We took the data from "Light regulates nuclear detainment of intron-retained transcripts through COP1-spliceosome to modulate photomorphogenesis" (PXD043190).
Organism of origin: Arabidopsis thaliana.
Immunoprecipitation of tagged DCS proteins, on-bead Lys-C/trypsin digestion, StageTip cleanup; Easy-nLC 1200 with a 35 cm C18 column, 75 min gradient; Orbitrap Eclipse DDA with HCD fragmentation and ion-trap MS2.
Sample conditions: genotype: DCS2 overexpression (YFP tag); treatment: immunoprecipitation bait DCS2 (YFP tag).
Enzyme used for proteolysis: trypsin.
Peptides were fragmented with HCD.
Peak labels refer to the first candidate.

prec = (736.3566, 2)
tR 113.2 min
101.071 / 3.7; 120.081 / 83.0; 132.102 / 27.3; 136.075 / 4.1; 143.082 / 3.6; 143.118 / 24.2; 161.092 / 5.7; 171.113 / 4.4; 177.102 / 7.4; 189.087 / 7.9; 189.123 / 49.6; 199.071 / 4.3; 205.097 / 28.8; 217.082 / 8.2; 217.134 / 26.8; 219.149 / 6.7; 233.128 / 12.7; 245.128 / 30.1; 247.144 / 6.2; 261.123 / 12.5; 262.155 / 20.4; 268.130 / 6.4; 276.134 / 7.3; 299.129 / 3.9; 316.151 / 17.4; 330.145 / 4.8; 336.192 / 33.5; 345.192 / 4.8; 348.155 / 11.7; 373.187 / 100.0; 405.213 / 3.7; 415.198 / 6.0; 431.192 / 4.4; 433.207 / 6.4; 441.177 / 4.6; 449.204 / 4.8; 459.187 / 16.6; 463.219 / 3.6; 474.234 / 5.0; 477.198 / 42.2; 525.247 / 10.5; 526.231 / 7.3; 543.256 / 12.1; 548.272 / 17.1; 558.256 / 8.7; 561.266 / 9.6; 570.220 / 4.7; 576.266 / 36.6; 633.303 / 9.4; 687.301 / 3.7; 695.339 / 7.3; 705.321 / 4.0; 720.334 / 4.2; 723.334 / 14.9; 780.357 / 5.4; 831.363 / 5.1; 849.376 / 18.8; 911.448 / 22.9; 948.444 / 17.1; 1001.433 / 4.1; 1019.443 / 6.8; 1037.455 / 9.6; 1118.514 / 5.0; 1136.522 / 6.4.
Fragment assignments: y1 132.102, y2 189.123, y3 336.192, y8 911.448, b2 189.087, b4 433.207, b5 561.266, b9 1037.455, b10 1136.522, y2-H2O 171.113, b3-H2O 268.130, b4-H2O 415.198, b5-H2O 543.256, b9-H2O 1019.443, b10-H2O 1118.514, a2 161.092, a4 405.213, int SEV 316.151, int PYS-H2O 330.145, int PYS 348.155, int PFQ 373.187, int SEVF 463.219, int TPFQ 474.234, int PYSE 477.198, int PYSEV 576.266, int PFQPY 633.303, int PFQPYS 720.334, int PYSEVF 723.334, imm(Q) 101.071, imm(F) 120.081, imm(Y) 136.075
Best hit: STPFQPYSEVFGI, possible; else STPFQPYSEVFGL, possible
Leucine and isoleucine cannot be told apart here.
Measured neutral mass: 1470.699 Da